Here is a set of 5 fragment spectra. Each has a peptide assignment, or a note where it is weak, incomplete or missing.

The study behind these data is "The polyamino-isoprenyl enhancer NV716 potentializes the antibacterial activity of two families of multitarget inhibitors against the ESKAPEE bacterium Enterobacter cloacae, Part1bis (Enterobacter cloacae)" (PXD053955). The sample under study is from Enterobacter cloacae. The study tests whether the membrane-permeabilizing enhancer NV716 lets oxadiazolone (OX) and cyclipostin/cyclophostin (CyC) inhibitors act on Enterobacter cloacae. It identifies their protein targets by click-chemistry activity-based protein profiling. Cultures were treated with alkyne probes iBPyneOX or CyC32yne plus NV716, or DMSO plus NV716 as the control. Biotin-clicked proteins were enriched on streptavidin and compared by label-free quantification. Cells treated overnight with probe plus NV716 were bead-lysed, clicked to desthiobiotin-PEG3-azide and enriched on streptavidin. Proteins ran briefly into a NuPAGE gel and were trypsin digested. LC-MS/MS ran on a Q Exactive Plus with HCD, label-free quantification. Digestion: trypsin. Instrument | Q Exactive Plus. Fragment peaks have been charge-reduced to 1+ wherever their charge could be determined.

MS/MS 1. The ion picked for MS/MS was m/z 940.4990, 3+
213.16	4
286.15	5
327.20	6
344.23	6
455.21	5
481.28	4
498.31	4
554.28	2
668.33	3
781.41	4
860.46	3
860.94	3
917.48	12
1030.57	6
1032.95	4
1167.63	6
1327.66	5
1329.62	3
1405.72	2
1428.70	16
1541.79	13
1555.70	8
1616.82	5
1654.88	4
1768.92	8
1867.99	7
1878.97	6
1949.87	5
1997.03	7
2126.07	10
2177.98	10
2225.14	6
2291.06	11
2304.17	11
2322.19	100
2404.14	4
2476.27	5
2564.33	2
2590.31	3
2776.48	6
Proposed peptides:
#1 VLNK[+43.0058]PVEEVNIITC[+57.0215]HLGNGGSVSAIR	90%
Annotated peaks: 860.46 = y9, 917.48 = y10, 1030.57 = y11, 1167.63 = y12, 1327.66 = y13, 1428.70 = y14, 1541.79 = y15, 1654.88 = y16, 1768.92 = y17, 1867.99 = y18, 1997.03 = y19, 2126.07 = y20, 2225.14 = y21, 2322.19 = y22, 213.16 = b2, 327.20 = b3, 498.31 = b4, 2304.17 = y22-H2O, 2476.27 = y23-NH3, 2590.31 = y24-NH3, 481.28 = b4-NH3, 286.15 = int(NK[+43.0058]), 455.21 = int(PVEE), 554.28 = int(PVEEV), 668.33 = int(PVEEVN)

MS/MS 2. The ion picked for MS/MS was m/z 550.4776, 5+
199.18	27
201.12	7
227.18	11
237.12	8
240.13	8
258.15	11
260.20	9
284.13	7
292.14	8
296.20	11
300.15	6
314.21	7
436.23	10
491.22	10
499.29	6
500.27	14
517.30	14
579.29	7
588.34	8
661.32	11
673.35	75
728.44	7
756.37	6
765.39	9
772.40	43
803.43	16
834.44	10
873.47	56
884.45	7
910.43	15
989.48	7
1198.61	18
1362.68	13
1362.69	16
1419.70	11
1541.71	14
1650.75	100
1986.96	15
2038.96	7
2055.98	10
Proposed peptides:
#1 K[+43.0058]HNLPHNSLNFVFHGGSGSSAQEIK	25%
#2 [+43.0058]-KHNLPHNSLNFVFHGGSGSSAQEIK	10%
Annotated peaks under the best match: 260.20 = y2, 517.30 = y4, 588.34 = y5, 579.29 = y12^2, 884.45 = b7, 1198.61 = b10, 673.35 = b11^2, 1986.96 = b18, 499.29 = y4-H2O, 500.27 = y4-NH3, 292.14 = b2-NH3, 2055.98 = b19-H2O

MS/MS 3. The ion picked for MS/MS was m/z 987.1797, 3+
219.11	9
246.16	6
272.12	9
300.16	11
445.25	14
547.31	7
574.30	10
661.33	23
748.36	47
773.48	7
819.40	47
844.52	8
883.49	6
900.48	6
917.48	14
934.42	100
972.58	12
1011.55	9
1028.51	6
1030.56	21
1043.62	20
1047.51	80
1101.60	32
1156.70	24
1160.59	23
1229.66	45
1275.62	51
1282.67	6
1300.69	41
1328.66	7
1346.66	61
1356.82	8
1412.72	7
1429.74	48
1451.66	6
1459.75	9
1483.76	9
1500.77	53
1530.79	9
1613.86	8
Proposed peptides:
#1 AFLNDKLDLAQAEAIADLIDASSEQAAR	90%
Annotated peaks: 246.16 = y2, 445.25 = y4, 574.30 = y5, 661.33 = y6, 748.36 = y7, 819.40 = y8, 934.42 = y9, 1047.51 = y10, 1160.59 = y11, 1275.62 = y12, 1346.66 = y13, 1459.75 = y14, 1530.79 = y15, 219.11 = b2, 917.48 = b8, 1030.56 = b9, 1101.60 = b10, 1229.66 = b11, 1300.69 = b12, 1429.74 = b13, 1500.77 = b14, 1613.86 = b15, 1282.67 = b12-H2O, 1412.72 = b13-NH3, 1483.76 = b14-NH3, 272.12 = int(AEA), 300.16 = int(DLA)

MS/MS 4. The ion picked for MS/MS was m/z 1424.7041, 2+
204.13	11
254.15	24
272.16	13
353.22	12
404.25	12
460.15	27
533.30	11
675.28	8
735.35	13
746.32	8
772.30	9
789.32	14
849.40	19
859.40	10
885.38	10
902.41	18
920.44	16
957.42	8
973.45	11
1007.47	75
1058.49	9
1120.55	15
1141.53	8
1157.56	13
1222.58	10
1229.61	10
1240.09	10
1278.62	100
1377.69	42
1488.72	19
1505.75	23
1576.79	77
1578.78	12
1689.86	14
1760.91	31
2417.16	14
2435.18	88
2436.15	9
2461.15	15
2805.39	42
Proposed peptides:
#1 ALSVPC[+57.0215]SDSK[+43.0058]AIAQVGTISANSDETVGK	90%
Annotated peaks: 204.13 = y2, 404.25 = y4, 533.30 = y5, 735.35 = y7, 849.40 = y8, 920.44 = y9, 1007.47 = y10, 1120.55 = y11, 1278.62 = y13, 1377.69 = y14, 1505.75 = y15, 1576.79 = y16, 1689.86 = y17, 1760.91 = y18, 272.16 = b3, 1488.72 = y15-NH3, 2461.15 = y24-NH3, 254.15 = b3-H2O, 353.22 = b4-H2O, 1141.53 = b11-H2O, 460.15 = int(PC[+57.0215]SD)

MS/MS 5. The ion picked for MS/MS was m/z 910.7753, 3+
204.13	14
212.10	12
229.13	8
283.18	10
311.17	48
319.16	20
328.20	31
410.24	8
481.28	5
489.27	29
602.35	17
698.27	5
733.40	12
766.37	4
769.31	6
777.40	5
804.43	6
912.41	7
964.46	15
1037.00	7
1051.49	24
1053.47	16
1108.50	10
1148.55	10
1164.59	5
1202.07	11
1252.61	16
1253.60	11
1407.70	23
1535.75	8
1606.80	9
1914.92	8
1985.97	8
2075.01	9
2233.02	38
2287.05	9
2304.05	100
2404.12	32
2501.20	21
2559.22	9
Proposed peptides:
#1 [+43.0058]-KGVVAC[+57.0215]SAGNHAQGVSLSC[+57.0215]AMLGIDGK	55%
#2 K[+43.0058]GVVAC[+57.0215]SAGNHAQGVSLSC[+57.0215]AMLGIDGK	35%
Annotated peaks under the best match: 204.13 = y2, 319.16 = y3, 489.27 = y5, 602.35 = y6, 733.40 = y7, 804.43 = y8, 964.46 = y9, 1051.49 = y10, 1164.59 = y11, 1407.70 = y14, 1535.75 = y15, 1606.80 = y16, 1914.92 = y19, 1985.97 = y20, 1037.00 = y21^2, 2233.02 = y22, 2304.05 = y23, 1202.07 = y24^2, 2559.22 = y26, 229.13 = b2, 328.20 = b3, 1108.50 = y22-NH3^2, 2287.05 = y23-NH3, 212.10 = b2-NH3, 311.17 = b3-NH3, 410.24 = b4-NH3, 481.28 = b5-NH3